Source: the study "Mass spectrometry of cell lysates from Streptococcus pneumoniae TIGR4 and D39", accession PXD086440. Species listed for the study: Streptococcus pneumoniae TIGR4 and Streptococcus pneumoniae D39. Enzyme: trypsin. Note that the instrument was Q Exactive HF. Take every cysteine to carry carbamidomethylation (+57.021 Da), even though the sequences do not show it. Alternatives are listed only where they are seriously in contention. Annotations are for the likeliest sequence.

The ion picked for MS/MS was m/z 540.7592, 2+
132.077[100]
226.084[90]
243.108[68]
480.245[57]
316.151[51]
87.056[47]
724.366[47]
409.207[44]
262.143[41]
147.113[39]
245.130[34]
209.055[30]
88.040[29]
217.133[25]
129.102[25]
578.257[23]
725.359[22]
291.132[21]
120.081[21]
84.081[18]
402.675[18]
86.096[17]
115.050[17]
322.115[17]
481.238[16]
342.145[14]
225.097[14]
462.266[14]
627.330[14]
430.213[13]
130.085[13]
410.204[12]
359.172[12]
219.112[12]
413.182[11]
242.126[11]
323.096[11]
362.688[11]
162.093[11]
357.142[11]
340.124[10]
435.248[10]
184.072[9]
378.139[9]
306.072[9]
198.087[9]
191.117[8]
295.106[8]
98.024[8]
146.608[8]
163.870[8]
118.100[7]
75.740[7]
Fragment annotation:
147.113: y1 +K
262.143: y2 +D
409.207: y3 +F
480.245: y4 +A
724.366: y6 +PF
362.688: y6²⁺
243.108: b2 +NQ
129.102: y1-H2O
130.085: y1-NH3
225.097: b2-H2O
226.084: b2-NH3
340.124: b3-NH3
87.056: a1
191.117: int(FA-CO)
217.133: int(PF-CO)
219.112: int(FA)
245.130: int(PF)
359.172: int(NPF)
578.257: int(PFAFD)
84.081: imm. K-NH3
88.040: imm. D
120.081: imm. F
Best match: NQNPFAFDK
Assignment confidence: confident, 99%
Formula: C49H69N13O15 | Explained intensity: 57% | Cleavages seen: 6 of 8 | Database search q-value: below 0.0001 | From protein: Pullulanase, type I (pulA, A0A0H2ZLE5) | Position in protein: 107-115 | Protein's organism: Streptococcus pneumoniae | Measured neutral mass: 1079.504 Da